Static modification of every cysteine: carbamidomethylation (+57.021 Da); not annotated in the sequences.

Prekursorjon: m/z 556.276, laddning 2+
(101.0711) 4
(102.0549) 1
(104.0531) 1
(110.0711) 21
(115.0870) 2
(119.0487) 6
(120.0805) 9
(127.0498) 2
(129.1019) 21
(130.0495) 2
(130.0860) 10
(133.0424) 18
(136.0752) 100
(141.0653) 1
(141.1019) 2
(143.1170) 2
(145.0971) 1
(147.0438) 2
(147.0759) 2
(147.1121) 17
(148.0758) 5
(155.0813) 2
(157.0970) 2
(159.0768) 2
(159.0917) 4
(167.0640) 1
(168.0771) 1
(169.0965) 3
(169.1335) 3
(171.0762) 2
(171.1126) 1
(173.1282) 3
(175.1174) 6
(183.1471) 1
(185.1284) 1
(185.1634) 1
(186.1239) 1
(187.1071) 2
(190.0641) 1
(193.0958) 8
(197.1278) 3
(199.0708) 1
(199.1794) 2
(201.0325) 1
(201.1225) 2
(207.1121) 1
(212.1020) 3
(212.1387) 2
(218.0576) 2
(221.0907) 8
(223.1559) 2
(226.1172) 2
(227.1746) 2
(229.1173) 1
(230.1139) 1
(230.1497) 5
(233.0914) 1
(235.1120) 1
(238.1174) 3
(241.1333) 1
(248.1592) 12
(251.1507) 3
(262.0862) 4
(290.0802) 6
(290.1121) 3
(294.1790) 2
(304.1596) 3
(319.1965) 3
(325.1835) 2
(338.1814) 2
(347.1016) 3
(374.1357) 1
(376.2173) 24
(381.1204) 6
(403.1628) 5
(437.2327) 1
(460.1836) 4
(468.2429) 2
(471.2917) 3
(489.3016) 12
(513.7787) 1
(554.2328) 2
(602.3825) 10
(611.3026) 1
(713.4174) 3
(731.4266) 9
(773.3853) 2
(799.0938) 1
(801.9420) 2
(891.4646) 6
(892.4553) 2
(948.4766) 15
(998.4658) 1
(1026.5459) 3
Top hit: YGCELIGATK
Confidence: 99%
Mods: only the fixed ones | Matched intensity: 67% | Cleavages seen: 9 of 9 | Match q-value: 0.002 | Measured neutral mass: 1110.537 Da
Peak annotations: 102.0549 is imm E, 129.1019 is y1-H2O, 130.0860 is y1-NH3, 133.0424 is imm C(cam), 136.0752 is imm Y, 143.1170 is internal-IG-CO, 147.1121 is y1, 171.1126 is internal-IG, 190.0641 is internal-GC-CO, 193.0958 is a2, 199.1794 is internal-LI-CO, 212.1020 is internal-GAT-H2O, 218.0576 is internal-GC, 221.0907 is b2, 227.1746 is internal-LI, 230.1139 is internal-GAT, 230.1497 is y2-H2O, 248.1592 is y2, 262.0862 is internal-CE-CO, 290.0802 is internal-CE, 319.1965 is y3, 347.1016 is internal-GCE, 376.2173 is y4, 381.1204 is b3, 403.1628 is internal-CEL, 460.1836 is internal-GCEL, 471.2917 is y5-H2O, 489.3016 is y5, 602.3825 is y6, 713.4174 is y7-H2O, 731.4266 is y7, 948.4766 is y9

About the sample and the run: The digestion used trypsin. Instrument of acquisition: Q Exactive. Processing: isotope clusters collapsed and converted to charge 1; other peaks left as measured.